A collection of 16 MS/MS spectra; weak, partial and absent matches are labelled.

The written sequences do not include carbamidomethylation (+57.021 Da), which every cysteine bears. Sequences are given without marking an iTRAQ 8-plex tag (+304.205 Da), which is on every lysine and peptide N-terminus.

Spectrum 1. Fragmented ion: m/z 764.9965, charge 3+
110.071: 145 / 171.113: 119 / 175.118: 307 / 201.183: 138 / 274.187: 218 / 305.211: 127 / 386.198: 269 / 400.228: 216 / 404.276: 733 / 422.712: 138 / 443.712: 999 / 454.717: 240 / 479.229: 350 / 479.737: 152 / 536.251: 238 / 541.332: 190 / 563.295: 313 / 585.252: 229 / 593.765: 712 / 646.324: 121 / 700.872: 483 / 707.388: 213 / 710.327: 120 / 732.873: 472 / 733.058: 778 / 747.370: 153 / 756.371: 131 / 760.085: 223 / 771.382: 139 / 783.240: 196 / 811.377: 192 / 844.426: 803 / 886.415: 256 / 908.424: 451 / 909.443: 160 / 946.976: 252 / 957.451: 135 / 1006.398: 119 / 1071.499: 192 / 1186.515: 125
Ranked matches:
- VHDDDANDTPTM[Oxidation]YGS[Phospho]VR (99%)
Calculated monoisotopic mass: 2291.9673 Da; Matched intensity: 61%
Ion assignments:
mz,ion
175.12,y1
274.19,y2
1006.40,y8
404.28,b1
541.33,b2
771.38,b4
386.20,b4²⁺
886.42,b5
443.71,b5²⁺
957.45,b6
479.23,b6²⁺
1071.50,b7
536.25,b7²⁺
1186.52,b8
593.77,b8²⁺
400.23,y4-H3PO4
563.30,y5-H3PO4
710.33,y6-H3PO4
811.38,y7-H3PO4
908.42,y8-H3PO4
454.72,y8-H3PO4²⁺
585.25,b8-NH3²⁺
110.07,Imm-H
305.21,whole tag

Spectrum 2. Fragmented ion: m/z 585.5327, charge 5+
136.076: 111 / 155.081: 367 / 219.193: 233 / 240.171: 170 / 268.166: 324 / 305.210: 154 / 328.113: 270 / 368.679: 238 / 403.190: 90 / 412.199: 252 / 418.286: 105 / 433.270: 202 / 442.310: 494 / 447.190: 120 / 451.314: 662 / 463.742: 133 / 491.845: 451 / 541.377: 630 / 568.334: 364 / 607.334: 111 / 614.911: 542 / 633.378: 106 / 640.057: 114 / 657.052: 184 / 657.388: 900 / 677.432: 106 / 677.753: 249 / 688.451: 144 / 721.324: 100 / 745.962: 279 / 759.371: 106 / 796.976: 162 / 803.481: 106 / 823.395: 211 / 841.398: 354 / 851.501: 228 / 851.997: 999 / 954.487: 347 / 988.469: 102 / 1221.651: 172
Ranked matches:
- QSSM[Oxidation]SIPGIPDDFFVVKK (99%)
Calculated monoisotopic mass: 2922.6293 Da; Matched intensity: 74%
Ion assignments:
mz,ion
451.31,y1
442.31,y2²⁺
491.85,y3²⁺
541.38,y4²⁺
614.91,y5²⁺
688.45,y6²⁺
745.96,y7²⁺
803.48,y8²⁺
852.00,y9²⁺
568.33,y9³⁺
657.39,y12³⁺
433.27,b1
607.33,b3
841.40,b5
954.49,b6
1221.65,b9
823.40,b5-H2O
155.08,int. PG
268.17,int. IPG
328.11,int. PDD
305.21,whole tag

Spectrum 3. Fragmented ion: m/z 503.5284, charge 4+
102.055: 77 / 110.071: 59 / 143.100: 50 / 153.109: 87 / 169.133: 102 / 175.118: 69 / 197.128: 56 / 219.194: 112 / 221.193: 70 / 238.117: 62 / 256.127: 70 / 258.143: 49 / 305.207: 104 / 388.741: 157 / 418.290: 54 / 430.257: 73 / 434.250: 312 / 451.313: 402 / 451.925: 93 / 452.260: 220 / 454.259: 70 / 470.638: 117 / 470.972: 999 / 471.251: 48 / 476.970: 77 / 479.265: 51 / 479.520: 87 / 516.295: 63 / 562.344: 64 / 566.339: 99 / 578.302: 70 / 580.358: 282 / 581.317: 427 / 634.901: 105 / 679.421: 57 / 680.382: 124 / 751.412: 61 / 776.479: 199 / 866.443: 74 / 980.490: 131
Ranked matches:
- EFVADNPGTPVEK (99%)
Calculated monoisotopic mass: 2010.0883 Da; Matched intensity: 53%
Ion assignments:
mz,ion
451.31,y1
580.36,y2
679.42,y3
776.48,y4
388.74,y4²⁺
516.30,y7²⁺
434.25,b1
581.32,b2
680.38,b3
751.41,b4
866.44,b5
980.49,b6
562.34,y2-H2O
430.26,y5-H2O²⁺
169.13,int. PV-CO
197.13,int. PV
238.12,int. PGT-H2O
256.13,int. PGT
102.06,Imm-E
305.21,whole tag

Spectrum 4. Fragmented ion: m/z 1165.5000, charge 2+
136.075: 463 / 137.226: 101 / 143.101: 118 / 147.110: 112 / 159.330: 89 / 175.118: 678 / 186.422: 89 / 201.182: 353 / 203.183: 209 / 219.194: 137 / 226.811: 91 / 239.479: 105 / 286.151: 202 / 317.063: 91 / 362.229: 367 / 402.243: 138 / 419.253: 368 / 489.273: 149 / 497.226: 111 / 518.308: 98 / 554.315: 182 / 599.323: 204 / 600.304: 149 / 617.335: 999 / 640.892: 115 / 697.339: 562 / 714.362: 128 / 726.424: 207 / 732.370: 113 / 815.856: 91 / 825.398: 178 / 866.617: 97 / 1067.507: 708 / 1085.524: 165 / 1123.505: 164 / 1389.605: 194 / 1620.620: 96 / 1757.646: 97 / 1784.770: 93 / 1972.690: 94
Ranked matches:
- GGYDQS[Phospho]SQGGGGYDQSVQR (55%)
- GGYDQSS[Phospho]QGGGGYDQSVQR (40%)
The peaks do not settle the modification site.
Ion assignments, assuming the first:
mz,ion
175.12,y1
402.24,y3
489.27,y4
617.34,y5
1123.51,y11
362.23,b1
419.25,b2
697.34,b4
825.40,b5
286.15,y2-NH3
599.32,y5-H2O
600.30,y5-NH3
554.32,a3
136.08,Imm-Y

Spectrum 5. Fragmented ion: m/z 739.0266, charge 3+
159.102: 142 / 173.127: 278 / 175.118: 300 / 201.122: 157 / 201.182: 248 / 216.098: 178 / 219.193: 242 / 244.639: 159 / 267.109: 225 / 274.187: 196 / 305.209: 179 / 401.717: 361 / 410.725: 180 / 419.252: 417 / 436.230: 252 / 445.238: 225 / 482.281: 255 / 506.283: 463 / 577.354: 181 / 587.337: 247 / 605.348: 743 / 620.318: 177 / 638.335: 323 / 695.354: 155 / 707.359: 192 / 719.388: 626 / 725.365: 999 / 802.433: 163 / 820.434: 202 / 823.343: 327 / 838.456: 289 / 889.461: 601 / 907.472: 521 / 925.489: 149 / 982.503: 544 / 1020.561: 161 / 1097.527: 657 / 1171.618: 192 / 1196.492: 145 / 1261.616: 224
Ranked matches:
- NSVNTSIDGSISSS[Phospho]AHVR (85%)
- NSVNTSIDGSISS[Phospho]SAHVR (15%)
The peaks do not settle the modification site.
Calculated monoisotopic mass: 2214.0585 Da; Matched intensity: 76%
Ion assignments, assuming the first:
mz,ion
175.12,y1
274.19,y2
482.28,y4
823.34,y7
419.25,b1
506.28,b2
605.35,b3
719.39,b4
820.43,b5
907.47,b6
1020.56,b7
638.34,y6-H3PO4
725.37,y7-H3PO4
838.46,y8-H3PO4
925.49,y9-H3PO4
982.50,y10-H3PO4
1097.53,y11-H3PO4
587.34,b3-H2O
802.43,b5-H2O
889.46,b6-H2O
1261.62,b10-H2O
577.35,a3
173.13,int. SI-CO
201.12,int. SI
216.10,int. NT
305.21,whole tag

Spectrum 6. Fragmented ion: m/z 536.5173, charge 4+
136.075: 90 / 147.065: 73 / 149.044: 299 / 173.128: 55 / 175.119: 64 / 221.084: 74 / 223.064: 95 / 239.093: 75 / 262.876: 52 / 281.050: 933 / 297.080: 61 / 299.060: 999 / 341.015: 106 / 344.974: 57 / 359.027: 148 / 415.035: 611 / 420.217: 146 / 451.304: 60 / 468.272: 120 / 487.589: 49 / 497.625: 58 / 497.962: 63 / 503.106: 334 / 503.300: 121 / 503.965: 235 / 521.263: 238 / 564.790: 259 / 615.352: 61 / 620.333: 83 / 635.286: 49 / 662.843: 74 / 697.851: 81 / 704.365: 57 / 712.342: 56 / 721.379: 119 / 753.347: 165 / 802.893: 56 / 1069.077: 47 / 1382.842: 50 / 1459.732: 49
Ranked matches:
- YFSSRNS[Phospho]PVTVTGSTR (65%)
- YFS[Phospho]SRNSPVTVTGSTR (20%)
- YFSS[Phospho]RNSPVTVTGSTR (15%)
The peaks do not settle the modification site.
Ion assignments, assuming the first:
mz,ion
175.12,y1
420.22,y4
521.26,y5
620.33,y6
721.38,y7
468.27,b1
712.34,y13-H2O²⁺
564.79,b7-H3PO4²⁺
662.84,b9-H3PO4²⁺
753.35,b10-H2O²⁺
802.89,b11-H2O²⁺
136.08,Imm-Y

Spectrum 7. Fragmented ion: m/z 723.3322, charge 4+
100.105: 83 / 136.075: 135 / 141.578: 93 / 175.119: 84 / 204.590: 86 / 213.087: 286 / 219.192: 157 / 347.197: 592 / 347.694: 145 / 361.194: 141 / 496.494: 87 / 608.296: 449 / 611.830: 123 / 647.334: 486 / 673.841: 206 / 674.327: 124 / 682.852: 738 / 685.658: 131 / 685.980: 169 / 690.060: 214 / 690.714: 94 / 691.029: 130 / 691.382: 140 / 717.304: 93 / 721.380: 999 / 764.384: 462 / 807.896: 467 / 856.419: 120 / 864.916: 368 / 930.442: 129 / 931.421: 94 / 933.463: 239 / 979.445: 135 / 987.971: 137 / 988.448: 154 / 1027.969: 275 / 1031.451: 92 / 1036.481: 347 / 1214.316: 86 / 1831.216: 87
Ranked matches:
- S[Phospho]M[Oxidation]SLPDMNSYAAQQEDDKR (60%)
- SM[Oxidation]S[Phospho]LPDMNSYAAQQEDDKR (40%)
The peaks do not settle the modification site.
Ion assignments, assuming the first:
mz,ion
175.12,y1
611.83,y7²⁺
647.33,y8²⁺
682.85,y9²⁺
764.38,y10²⁺
807.90,y11²⁺
864.92,y12²⁺
930.44,y13²⁺
987.97,y14²⁺
1036.48,y15²⁺
1031.45,b6
673.84,y9-H2O²⁺
674.33,y9-NH3²⁺
856.42,y12-NH3²⁺
979.45,y14-NH3²⁺
1027.97,y15-NH3²⁺
608.30,b3-H3PO4
721.38,b4-H3PO4
933.46,b6-H3PO4
213.09,int. PD
136.08,Imm-Y

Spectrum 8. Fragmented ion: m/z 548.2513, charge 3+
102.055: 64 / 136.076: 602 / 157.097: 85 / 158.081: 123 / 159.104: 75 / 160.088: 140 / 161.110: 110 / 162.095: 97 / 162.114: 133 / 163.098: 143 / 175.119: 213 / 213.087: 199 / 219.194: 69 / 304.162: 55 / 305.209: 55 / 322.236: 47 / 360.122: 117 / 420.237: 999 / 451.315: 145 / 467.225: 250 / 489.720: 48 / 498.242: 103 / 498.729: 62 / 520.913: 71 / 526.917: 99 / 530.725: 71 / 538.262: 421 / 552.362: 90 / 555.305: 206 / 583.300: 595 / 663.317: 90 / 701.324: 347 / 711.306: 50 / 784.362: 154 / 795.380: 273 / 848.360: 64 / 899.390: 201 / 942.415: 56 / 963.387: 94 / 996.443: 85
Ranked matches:
- DYPDM[Oxidation]YAYER (99%)
Calculated monoisotopic mass: 1641.7288 Da; Matched intensity: 75%
Ion assignments:
mz,ion
175.12,y1
304.16,y2
467.23,y3
538.26,y4
701.32,y5
848.36,y6
963.39,y7
530.73,y8²⁺
420.24,b1
583.30,b2
795.38,b4
942.42,b5
784.36,y6-CH4SO
899.39,y7-CH4SO
996.44,y8-CH4SO
555.31,a2
526.92,precursor-CH4SO³⁺
213.09,int. PD
360.12,int. PDM[Oxidation]
102.06,Imm-E
136.08,Imm-Y

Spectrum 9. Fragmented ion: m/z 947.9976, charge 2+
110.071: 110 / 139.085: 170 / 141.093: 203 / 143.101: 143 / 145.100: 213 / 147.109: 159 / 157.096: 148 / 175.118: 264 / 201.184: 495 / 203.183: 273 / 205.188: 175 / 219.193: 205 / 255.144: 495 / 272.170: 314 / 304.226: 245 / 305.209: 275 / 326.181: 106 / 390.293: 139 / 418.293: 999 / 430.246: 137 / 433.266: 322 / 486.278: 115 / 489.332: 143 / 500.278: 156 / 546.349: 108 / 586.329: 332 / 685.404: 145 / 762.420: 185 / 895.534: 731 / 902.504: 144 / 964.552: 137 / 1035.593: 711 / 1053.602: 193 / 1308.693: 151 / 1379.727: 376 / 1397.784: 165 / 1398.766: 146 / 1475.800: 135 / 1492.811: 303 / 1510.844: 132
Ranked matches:
- LAGTDAS[Phospho]PLVGVSAPR (99%)
Calculated monoisotopic mass: 1893.9868 Da; Matched intensity: 57%
Ion assignments:
mz,ion
175.12,y1
272.17,y2
430.25,y4
586.33,y6
685.40,y7
895.53,y9
418.29,b1
489.33,b2
546.35,b3
762.42,b5
255.14,y2-NH3
326.18,y3-NH3
964.55,y10-H3PO4
1035.59,y11-H3PO4
1308.69,y14-H3PO4
1379.73,y15-H3PO4
157.10,int. VG
305.21,whole tag

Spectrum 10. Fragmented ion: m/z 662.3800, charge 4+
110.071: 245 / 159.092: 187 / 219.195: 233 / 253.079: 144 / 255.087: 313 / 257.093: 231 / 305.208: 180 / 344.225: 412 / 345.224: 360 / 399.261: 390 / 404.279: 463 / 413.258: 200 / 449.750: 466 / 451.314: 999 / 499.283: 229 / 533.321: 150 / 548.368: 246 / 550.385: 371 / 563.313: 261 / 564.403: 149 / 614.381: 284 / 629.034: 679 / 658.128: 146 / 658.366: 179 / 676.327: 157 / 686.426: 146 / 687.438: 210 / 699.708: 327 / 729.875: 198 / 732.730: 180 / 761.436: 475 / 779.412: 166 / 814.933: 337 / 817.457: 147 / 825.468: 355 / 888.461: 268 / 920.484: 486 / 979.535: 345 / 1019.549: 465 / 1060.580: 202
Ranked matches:
- IDVEHVQGFEVAFLAHVK (99%)
Calculated monoisotopic mass: 2645.4791 Da; Matched intensity: 54%
Ion assignments:
mz,ion
451.31,y1
550.39,y2
687.44,y3
344.23,y3²⁺
825.47,y12²⁺
533.32,b2
761.44,b4
449.75,b5²⁺
499.28,b6²⁺
563.31,b7²⁺
729.88,b10²⁺
779.41,b11²⁺
814.93,b12²⁺
888.46,b13²⁺
699.71,b16³⁺
732.73,b17³⁺
614.38,b3-H2O
979.54,b6-H2O
658.13,precursor-NH3⁴⁺
110.07,Imm-H

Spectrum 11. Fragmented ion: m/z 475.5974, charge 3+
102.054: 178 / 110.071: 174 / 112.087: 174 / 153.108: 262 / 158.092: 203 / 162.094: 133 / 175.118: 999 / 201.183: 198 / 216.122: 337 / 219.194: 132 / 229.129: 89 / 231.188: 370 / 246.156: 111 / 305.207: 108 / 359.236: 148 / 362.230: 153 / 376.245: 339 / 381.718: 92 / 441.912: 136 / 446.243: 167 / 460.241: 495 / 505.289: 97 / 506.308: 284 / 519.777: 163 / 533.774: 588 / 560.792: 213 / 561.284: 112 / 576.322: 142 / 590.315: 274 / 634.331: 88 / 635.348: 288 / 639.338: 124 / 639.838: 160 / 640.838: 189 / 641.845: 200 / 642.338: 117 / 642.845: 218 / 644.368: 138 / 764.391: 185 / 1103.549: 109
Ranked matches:
- AEREEFLAR (99%)
Calculated monoisotopic mass: 1423.7726 Da; Matched intensity: 53%
Ion assignments:
mz,ion
175.12,y1
246.16,y2
359.24,y3
506.31,y4
635.35,y5
764.39,y6
376.25,b1
505.29,b2
460.24,b5²⁺
533.77,b6²⁺
590.32,b7²⁺
158.09,y1-NH3
229.13,y2-NH3
644.37,b3-NH3
102.05,Imm-E
112.09,Imm-R-NH3

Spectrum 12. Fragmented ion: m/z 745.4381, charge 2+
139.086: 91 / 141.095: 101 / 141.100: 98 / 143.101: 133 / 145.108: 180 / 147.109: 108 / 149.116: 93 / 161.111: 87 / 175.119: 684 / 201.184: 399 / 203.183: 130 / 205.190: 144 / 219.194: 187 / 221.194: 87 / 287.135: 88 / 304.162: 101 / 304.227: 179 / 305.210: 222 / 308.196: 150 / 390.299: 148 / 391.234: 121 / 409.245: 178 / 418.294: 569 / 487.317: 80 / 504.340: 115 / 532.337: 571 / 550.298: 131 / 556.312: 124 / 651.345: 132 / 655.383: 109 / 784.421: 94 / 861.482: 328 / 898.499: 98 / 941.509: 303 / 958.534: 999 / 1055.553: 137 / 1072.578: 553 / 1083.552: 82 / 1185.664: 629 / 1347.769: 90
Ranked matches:
- LNPPLTFVER (99%)
Calculated monoisotopic mass: 1488.8607 Da; Matched intensity: 64%
Ion assignments:
mz,ion
175.12,y1
304.16,y2
550.30,y4
651.35,y5
861.48,y7
958.53,y8
1072.58,y9
418.29,b1
532.34,b2
287.14,y2-NH3
941.51,y8-NH3
1055.55,y9-NH3
390.30,a1
504.34,a2
308.20,int. PPL
409.25,int. PPLT
556.31,int. PPLTF
655.38,int. PPLTFV
305.21,whole tag

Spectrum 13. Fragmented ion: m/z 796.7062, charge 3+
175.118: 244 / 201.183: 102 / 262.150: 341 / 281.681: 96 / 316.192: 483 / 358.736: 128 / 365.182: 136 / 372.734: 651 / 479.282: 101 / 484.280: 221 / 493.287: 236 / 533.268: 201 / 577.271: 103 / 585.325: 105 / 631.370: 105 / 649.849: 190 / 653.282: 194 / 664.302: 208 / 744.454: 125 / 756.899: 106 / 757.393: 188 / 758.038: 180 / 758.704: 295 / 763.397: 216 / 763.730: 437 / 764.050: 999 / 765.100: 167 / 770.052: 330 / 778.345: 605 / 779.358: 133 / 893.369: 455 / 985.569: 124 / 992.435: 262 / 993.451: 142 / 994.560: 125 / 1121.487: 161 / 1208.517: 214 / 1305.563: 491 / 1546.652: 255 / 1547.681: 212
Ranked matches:
- TRS[Phospho]LPGSPSEVDNSWESR (95%)
Calculated monoisotopic mass: 2387.1061 Da; Matched intensity: 66%
Ion assignments:
mz,ion
175.12,y1
262.15,y2
577.27,y4
664.30,y5
778.35,y6
893.37,y7
992.44,y8
1121.49,y9
1208.52,y10
1305.56,y11
653.28,y11²⁺
281.68,b2²⁺
365.18,b3²⁺
316.19,b3-H3PO4²⁺
372.73,b4-H3PO4²⁺
985.57,b7-H3PO4
493.29,b7-H3PO4²⁺
533.27,b7-H2O²⁺
585.33,b9-H3PO4²⁺
649.85,b10-H3PO4²⁺
756.90,b12-H3PO4²⁺
764.05,precursor-H3PO4³⁺

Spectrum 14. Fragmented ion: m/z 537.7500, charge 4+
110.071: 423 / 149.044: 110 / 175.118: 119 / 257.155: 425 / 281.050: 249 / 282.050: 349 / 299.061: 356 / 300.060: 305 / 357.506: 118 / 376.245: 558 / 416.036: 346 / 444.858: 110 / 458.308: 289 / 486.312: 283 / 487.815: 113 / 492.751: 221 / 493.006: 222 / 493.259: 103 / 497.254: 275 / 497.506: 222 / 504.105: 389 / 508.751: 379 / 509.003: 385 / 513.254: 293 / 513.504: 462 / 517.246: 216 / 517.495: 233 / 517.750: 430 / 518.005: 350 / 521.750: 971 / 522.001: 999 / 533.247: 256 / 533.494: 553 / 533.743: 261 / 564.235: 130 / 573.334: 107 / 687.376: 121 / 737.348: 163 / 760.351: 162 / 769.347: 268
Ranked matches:
- AHS[Phospho]SFRM[Oxidation]DENDGLLR (70%)
- AHSS[Phospho]FRM[Oxidation]DENDGLLR (30%)
The peaks do not settle the modification site.
Ion assignments, assuming the first:
mz,ion
175.12,y1
458.31,y4
573.33,y5
687.38,y6
376.25,b1
257.16,b2²⁺
357.51,b6³⁺
444.86,b8³⁺
564.24,b11³⁺
769.35,y13-H3PO4²⁺
513.25,precursor-H3PO4⁴⁺
521.75,precursor-CH4SO⁴⁺
533.25,precursor-H2O⁴⁺
533.49,precursor-NH3⁴⁺
110.07,Imm-H
513.50,precursor-H3PO4⁴⁺+i
522.00,precursor-CH4SO⁴⁺+i
533.74,precursor-NH3⁴⁺+i

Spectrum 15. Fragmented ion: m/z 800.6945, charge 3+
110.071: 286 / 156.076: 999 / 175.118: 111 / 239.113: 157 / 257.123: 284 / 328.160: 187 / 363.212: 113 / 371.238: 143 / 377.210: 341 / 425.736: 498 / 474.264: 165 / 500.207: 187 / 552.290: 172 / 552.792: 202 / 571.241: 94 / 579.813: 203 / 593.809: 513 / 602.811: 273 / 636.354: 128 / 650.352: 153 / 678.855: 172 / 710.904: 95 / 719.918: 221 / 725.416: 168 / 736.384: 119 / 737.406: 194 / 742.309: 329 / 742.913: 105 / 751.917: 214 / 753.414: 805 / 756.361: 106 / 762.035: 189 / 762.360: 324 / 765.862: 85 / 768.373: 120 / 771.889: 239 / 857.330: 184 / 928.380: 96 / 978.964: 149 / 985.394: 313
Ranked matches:
- RYEPPSS[Phospho]TLGADGGGAGDATH (75%)
- RYEPPS[Phospho]STLGADGGGAGDATH (20%)
The peaks do not settle the modification site.
Ion assignments, assuming the first:
mz,ion
156.08,y1
257.12,y2
328.16,y3
500.21,y5
571.24,y6
742.31,y9
857.33,y10
928.38,y11
985.39,y12
753.41,b3
377.21,b3²⁺
425.74,b4²⁺
474.26,b5²⁺
239.11,y2-H2O
736.38,b3-NH3
552.29,b7-H3PO4²⁺
602.81,b8-H3PO4²⁺
725.42,a3
110.07,Imm-H
552.79,b7-H3PO4²⁺+i

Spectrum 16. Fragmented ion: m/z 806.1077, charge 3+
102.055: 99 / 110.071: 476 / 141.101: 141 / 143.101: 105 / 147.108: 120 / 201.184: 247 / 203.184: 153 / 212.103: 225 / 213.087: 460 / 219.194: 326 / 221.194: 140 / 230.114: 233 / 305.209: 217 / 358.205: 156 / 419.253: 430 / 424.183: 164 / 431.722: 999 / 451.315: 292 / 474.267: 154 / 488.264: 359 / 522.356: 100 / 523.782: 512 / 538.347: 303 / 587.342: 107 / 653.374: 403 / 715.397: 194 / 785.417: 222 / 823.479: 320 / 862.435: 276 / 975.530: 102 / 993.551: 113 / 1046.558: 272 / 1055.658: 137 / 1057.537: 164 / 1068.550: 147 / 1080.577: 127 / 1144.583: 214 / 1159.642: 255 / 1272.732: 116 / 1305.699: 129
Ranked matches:
- NPAQM[Oxidation]LALLSSM[Oxidation]GIDSK (99%)
Calculated monoisotopic mass: 2415.2963 Da; Matched intensity: 40%
Ion assignments:
mz,ion
451.32,y1
538.35,y2
653.37,y3
823.48,y5
1057.54,y7
1144.58,y8
419.25,b1
587.34,b3
715.40,b4
862.44,b5
975.53,b6
1046.56,b7
1159.64,b8
1272.73,b9
993.55,y7-CH4SO
1080.58,y8-CH4SO
305.21,whole tag

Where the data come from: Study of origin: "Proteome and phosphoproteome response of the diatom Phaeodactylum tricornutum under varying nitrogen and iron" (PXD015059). Material from Phaeodactylum tricornutum was analysed. The sample was digested using trypsin. Which instrument? LTQ Orbitrap Velos.